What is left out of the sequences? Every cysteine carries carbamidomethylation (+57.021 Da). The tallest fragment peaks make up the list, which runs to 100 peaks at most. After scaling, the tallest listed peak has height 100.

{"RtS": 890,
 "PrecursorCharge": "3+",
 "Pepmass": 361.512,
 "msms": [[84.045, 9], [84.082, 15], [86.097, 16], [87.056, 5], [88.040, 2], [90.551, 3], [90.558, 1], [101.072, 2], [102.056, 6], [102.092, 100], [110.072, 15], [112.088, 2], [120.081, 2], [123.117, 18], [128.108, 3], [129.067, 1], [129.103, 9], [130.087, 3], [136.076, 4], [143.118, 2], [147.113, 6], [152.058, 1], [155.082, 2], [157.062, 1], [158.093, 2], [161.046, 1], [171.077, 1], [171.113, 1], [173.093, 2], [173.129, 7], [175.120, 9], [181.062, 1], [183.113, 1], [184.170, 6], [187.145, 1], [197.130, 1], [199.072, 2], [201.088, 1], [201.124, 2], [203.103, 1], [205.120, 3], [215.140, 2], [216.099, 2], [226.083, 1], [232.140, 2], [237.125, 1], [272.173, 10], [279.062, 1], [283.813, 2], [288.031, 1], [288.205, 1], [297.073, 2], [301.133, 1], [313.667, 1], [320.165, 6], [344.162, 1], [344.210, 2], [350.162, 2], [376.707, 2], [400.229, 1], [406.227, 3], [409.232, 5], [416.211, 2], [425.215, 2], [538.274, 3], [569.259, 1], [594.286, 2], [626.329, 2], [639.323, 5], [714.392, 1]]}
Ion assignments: 86.097 = immonium L/I, 110.072 = immonium H, 272.173 = y2, 175.120 = y1, 84.045 = immonium E-H2O, 320.165 = y5^2+, 102.056 = immonium E, 409.232 = y3, 639.323 = y5, 87.056 = a1, 205.120 = y3^2+, 538.274 = y4, 376.707 = y6^2+, 216.099 = a2, 112.088 = immonium R-NH3, 158.093 = y1-NH3, 226.083 = b2-H2O
Best match: NESLTEHPR
Confidence in the match: very high, 99%
Elemental formula: C44H71N15O17
Theoretical neutral mass: 1081.5152 Da
Precursor neutral mass: 1081.514 Da
Order not shown by the fragments: N1-S3

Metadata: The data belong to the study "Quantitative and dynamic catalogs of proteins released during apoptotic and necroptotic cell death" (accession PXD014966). This sample is of Homo sapiens origin. Sample conditions: time: 7 h; method: label-free. Protease for the digest: trypsin. Spectra were acquired by HCD fragmentation.